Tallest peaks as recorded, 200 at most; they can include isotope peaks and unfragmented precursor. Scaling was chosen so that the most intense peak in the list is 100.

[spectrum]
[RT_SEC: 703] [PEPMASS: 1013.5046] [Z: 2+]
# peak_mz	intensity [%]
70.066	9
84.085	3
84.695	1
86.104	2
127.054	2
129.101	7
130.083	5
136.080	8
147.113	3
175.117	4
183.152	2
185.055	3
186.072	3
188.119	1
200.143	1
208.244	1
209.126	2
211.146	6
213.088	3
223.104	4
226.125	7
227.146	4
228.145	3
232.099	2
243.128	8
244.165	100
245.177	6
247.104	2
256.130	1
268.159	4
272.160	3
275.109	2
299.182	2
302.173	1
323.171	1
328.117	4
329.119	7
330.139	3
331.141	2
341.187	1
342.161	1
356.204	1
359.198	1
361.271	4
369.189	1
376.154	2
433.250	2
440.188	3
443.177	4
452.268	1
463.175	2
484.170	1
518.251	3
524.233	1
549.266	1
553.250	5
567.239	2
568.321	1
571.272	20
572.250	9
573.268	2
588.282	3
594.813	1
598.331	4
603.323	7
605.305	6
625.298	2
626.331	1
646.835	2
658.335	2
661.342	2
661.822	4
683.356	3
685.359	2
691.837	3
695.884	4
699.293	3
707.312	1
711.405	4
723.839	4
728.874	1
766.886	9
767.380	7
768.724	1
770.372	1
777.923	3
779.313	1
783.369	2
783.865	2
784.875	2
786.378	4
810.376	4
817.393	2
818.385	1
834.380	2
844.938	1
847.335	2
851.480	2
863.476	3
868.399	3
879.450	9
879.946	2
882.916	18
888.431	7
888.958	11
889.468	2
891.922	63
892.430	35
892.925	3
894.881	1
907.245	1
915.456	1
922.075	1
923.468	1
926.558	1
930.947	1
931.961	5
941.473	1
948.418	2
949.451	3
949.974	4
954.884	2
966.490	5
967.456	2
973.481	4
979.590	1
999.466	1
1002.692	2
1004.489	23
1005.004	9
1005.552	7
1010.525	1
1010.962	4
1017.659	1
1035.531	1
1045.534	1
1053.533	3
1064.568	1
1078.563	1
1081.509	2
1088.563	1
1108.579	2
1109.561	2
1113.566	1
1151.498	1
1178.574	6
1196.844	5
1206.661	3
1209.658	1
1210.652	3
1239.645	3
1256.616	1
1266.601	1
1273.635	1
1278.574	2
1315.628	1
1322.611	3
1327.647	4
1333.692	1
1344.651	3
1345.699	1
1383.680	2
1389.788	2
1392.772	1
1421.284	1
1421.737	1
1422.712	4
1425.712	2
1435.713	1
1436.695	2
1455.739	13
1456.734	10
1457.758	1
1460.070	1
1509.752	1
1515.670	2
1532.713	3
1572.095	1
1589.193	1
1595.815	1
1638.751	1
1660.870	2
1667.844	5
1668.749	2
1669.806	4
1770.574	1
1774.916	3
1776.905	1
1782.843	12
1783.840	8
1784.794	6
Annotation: 70.07 (imm(P)); 129.10 (y1-H2O+); 130.08 (y1-NH3+); 136.08 (a1+); 147.11 (y1+); 183.15 (int. PL-CO); 200.14 (int. AK); 211.15 (int. PL); 213.09 (int. PD); 223.10 (a2+); 244.17 (y2+); 328.12 (int. PDD); 330.14 (b3-H2O+); 341.19 (y3-H2O+); 342.16 (y3-NH3+); 359.20 (y3+); 369.19 (int. PDR); 518.25 (b5+); 553.25 (y5-H2O+); 571.27 (y5+); 605.31 (b6+); 783.37 (y14++); 783.87 (y14++ isotope); 817.39 (b8+); 818.39 (b8+ isotope); 879.45 (y16-H2O++); 879.95 (y16-H2O++ isotope); 882.92 (b16-H2O++); 891.92 (b16++); 892.43 (b16++ isotope); 892.93 (b16++ 2nd isotope); 923.47 (y17-NH3++); 931.96 (y17++); 973.48 (b9+); 1004.49 (precursor-H2O++); 1005.00 (precursor-NH3++); 1035.53 (y9-H2O+); 1053.53 (y9+); 1209.66 (y10+); 1256.62 (b11+); 1327.65 (b12+); 1421.74 (y12+); 1455.74 (b13+); 1456.73 (b13+ isotope); 1457.76 (b13+ 2nd isotope); 1660.87 (y15-H2O+); 1667.84 (b15+); 1782.84 (b16+); 1783.84 (b16+ isotope)
Match: YSPLGSPDRPWAKPDDPK
How sure: high, 99%
Competing matches: none in contention
Chemical formula: C92H136N24O28
Precursor mass error: -0.5 ppm
Explained intensity: 55%
Cleavages seen: 12 of 17
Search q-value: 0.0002
From protein: Aldose reductase (551968, A0A7M7RB96)
Organism: Apis mellifera
Cleavage: one end was not made by the enzyme
Order taken from the database: S2-L4, P7-D8, P10-W11, P14-D15

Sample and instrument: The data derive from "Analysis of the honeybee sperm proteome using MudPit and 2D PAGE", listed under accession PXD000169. Biological source: Apis mellifera. Conditions of this sample: material: sperm; time: adult male, 2-3 weeks after emergence; method: MudPIT, strong cation exchange then C18, Agilent QTOF. The sample was digested using trypsin.